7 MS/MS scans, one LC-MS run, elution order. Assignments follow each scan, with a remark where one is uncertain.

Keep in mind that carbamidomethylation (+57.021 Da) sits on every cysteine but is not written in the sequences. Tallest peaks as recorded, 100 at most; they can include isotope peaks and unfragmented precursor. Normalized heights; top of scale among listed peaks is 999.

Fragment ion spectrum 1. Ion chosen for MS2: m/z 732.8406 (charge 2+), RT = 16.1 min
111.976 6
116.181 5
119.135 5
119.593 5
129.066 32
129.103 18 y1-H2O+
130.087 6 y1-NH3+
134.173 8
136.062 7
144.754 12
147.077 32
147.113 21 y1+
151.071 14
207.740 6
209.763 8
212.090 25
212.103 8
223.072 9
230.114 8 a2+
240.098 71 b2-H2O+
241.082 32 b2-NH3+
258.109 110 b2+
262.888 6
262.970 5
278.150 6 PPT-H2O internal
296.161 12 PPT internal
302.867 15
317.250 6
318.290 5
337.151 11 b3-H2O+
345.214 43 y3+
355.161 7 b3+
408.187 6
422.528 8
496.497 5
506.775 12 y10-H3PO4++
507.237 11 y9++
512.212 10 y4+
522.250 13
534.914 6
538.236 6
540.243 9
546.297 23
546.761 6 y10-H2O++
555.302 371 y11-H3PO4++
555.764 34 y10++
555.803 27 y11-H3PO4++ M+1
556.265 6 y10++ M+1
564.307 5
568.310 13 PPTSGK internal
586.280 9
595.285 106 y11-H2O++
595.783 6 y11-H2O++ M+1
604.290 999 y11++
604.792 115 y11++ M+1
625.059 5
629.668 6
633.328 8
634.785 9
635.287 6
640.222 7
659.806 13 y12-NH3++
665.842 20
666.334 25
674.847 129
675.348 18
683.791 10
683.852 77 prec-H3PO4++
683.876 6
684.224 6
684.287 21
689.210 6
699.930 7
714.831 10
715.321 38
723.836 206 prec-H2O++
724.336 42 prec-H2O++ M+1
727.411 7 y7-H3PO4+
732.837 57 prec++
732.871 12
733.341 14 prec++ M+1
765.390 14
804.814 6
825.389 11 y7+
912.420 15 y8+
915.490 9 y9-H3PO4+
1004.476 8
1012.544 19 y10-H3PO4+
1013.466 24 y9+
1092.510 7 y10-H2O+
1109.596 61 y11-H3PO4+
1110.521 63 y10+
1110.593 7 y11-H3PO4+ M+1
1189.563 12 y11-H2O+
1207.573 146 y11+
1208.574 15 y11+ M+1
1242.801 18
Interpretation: EQPPTSGKQS(ph)PTK
Confidence: confident
Intensity explained: 80%; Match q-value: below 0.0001

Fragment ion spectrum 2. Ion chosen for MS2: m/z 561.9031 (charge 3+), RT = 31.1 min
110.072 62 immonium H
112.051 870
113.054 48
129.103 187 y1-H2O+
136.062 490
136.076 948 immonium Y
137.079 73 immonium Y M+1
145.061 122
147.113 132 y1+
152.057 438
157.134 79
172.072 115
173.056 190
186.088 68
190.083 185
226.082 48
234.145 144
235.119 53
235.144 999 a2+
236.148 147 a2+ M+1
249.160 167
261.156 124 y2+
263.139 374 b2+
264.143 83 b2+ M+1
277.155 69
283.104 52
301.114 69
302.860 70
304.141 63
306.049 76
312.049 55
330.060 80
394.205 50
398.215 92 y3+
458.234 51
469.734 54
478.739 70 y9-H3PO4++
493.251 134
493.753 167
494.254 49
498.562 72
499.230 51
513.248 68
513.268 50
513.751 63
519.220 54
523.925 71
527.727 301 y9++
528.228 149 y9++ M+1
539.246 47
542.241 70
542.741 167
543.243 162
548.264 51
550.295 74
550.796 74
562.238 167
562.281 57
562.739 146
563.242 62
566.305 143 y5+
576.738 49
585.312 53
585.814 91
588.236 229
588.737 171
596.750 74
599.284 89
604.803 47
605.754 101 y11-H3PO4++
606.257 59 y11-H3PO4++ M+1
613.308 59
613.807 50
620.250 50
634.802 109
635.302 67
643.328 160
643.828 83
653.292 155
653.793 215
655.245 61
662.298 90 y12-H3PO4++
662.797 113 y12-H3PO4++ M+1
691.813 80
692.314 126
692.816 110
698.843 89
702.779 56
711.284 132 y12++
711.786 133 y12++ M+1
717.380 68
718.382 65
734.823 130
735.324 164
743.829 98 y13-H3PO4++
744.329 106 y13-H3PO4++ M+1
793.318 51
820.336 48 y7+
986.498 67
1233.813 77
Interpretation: VYISS(ph)PHSS(ph)PAHNK
Confidence: possible
Other contenders: VYISS(ph)PHS(ph)SPAHNK (unlikely); VYIS(ph)SPHSS(ph)PAHNK (unlikely)

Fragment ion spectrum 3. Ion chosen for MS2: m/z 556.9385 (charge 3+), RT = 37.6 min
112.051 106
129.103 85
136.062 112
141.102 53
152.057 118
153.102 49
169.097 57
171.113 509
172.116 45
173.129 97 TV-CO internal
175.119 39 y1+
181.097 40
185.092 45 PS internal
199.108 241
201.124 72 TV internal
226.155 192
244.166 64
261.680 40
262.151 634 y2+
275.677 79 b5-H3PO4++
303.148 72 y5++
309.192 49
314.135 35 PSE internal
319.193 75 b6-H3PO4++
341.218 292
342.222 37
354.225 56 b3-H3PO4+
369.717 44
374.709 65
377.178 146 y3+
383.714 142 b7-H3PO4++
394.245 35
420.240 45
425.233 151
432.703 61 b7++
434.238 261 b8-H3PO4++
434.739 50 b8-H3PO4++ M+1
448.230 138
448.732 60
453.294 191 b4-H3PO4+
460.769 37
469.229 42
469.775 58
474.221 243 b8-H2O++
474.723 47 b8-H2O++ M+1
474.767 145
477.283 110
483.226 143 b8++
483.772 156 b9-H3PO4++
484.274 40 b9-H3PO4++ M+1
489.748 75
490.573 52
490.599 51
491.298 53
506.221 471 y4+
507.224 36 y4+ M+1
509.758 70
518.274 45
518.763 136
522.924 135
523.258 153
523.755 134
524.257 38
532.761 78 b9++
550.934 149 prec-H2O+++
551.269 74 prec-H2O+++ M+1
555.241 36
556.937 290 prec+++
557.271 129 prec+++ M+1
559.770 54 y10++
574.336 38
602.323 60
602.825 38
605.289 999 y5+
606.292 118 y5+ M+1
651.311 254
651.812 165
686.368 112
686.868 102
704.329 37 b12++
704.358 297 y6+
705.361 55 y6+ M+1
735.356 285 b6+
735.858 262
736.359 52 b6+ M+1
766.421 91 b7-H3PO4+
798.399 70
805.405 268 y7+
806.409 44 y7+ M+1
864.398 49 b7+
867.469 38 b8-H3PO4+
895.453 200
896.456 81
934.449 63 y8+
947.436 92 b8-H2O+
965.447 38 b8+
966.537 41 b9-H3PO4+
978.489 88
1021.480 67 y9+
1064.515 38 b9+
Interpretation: RKS(ph)VPSETVVEDSR
Confidence: confident
Intensity explained: 55%; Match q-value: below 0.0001

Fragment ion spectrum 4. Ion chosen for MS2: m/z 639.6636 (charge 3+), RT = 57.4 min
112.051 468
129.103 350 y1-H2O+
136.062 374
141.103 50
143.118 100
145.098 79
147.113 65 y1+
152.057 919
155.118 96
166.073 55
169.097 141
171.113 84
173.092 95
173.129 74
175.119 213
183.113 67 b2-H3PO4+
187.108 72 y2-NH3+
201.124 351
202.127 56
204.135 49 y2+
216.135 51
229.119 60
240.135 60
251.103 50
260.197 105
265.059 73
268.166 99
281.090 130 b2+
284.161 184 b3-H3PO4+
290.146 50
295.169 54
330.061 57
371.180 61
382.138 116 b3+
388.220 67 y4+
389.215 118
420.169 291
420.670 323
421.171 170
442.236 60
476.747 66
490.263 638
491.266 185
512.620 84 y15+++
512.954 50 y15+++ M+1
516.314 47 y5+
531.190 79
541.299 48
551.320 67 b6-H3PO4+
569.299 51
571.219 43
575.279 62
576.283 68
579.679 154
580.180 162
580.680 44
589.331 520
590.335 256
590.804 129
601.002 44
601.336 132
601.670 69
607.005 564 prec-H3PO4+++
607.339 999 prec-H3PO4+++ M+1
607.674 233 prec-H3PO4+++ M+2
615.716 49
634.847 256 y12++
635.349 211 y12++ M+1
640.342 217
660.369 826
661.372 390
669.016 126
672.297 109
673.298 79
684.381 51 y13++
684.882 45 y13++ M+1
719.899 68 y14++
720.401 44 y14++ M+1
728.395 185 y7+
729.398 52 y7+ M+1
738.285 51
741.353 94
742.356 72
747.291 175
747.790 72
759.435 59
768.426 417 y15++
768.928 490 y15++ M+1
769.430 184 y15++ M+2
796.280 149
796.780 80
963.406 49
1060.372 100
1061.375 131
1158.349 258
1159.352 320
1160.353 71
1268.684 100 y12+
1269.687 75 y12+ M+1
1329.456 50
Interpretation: S(ph)LTPAVPVESKPDKPSGK
Confidence: likely
Other contenders: SLT(ph)PAVPVESKPDKPSGK (unlikely)

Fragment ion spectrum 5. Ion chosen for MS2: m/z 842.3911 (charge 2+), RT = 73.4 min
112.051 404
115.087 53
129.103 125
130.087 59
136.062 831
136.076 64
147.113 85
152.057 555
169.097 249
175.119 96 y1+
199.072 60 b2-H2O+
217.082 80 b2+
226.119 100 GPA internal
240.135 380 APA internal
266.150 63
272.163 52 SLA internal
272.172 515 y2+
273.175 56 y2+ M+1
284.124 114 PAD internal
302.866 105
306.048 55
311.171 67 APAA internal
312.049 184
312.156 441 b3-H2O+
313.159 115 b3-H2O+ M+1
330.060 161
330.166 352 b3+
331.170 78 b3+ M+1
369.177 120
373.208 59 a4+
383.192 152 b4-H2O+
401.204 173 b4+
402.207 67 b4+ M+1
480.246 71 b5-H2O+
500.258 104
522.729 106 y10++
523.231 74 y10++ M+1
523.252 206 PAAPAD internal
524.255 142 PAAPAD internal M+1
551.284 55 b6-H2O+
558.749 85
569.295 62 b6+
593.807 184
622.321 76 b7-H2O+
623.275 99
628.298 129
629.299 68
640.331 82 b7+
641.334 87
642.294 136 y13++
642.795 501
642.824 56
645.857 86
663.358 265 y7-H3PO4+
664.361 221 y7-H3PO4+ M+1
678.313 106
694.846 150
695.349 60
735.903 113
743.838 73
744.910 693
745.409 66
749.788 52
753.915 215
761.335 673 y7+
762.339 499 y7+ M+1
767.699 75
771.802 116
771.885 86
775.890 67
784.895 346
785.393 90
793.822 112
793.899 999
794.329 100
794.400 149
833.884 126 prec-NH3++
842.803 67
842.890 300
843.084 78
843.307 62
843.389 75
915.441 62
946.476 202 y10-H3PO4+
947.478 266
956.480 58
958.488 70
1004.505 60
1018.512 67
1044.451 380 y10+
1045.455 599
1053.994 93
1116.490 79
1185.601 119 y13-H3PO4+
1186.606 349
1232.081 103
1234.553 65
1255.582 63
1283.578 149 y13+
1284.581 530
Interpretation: ESLAPAAPADPGPAS(ph)PR
Confidence: confident
Intensity explained: 37%; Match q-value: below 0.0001

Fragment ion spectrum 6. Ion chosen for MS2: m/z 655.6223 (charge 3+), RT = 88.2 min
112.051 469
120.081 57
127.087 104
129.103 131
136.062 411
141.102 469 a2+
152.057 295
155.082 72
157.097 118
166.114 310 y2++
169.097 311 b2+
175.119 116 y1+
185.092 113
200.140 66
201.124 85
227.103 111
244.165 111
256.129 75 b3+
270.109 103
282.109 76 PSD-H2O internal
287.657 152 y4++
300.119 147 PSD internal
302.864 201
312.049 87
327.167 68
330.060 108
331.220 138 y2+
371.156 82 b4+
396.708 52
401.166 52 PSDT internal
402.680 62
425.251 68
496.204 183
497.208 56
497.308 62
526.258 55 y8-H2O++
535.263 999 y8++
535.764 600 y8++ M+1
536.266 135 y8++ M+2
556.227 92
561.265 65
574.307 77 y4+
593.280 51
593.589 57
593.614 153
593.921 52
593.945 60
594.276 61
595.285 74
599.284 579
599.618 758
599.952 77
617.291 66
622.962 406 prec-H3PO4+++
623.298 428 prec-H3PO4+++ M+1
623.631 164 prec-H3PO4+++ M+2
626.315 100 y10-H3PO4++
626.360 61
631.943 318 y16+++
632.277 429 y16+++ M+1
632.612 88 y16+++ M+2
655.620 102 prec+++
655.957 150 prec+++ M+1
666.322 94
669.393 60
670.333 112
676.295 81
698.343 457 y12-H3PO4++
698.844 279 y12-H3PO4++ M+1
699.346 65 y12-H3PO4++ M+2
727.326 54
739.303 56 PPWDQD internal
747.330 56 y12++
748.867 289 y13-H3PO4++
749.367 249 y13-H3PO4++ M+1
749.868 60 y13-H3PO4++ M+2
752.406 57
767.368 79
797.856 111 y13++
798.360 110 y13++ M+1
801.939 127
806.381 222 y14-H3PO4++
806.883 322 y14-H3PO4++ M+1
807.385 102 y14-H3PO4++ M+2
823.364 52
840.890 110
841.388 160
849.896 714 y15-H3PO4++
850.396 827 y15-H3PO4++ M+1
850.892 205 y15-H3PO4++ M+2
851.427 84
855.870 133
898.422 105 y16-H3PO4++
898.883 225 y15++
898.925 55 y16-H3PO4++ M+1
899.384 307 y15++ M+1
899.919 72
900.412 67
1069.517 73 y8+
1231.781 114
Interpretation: APSDTGSLS(ph)PPWDQDRR
Confidence: probable
Intensity explained: 61%

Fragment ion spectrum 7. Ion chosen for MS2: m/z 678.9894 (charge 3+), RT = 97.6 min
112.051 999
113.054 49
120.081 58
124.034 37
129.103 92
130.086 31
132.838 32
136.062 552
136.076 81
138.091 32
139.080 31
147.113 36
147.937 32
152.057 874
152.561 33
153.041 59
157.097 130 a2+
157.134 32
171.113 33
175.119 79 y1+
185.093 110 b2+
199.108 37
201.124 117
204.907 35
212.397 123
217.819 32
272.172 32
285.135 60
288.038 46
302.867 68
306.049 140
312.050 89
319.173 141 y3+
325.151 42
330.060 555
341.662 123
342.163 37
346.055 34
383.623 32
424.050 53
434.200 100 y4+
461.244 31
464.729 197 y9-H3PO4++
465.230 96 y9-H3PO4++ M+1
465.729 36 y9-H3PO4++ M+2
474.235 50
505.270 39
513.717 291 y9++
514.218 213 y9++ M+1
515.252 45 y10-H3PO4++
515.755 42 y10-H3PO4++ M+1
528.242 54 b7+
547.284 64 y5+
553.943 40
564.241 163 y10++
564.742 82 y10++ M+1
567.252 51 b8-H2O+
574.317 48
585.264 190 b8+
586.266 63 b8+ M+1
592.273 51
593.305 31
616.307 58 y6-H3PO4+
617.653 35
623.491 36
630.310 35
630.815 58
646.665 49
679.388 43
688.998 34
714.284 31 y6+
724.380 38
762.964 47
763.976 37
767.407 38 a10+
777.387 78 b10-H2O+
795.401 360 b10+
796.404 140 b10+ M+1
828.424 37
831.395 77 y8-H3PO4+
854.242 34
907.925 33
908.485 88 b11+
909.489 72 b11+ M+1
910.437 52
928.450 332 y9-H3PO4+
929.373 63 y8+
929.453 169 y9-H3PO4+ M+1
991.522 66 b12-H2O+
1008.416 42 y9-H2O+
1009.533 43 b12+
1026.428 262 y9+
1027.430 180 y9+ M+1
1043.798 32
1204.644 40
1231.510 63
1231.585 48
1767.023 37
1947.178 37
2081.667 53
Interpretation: SPSGGAAGPLLTPSQS(ph)LDGSR
Confidence: confident
Intensity explained: 42%; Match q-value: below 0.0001

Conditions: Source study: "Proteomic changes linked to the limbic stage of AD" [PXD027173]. The sample was taken from Homo sapiens. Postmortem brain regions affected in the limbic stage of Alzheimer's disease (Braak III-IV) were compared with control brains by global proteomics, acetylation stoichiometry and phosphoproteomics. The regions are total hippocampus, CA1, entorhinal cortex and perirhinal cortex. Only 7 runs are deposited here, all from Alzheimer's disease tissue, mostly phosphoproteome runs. Cryostat sections lysed in SDS/DTT, alkylated, ethanol precipitated; lysines chemically acetylated with NAS-d3 for global/acetylome, or Fe(III)-IMAC phosphopeptide enrichment; tryptic digestion; nanoLC C18 on Q Exactive HF-X, top20 or top15 DDA. Sample details: material: brain tissue, entorhinal cortex; clinical group: Alzheimer's disease (Braak stage III-IV); extract: Fe(III)-IMAC phosphopeptide enrichment. Protease used: trypsin. Peptides were fragmented with HCD.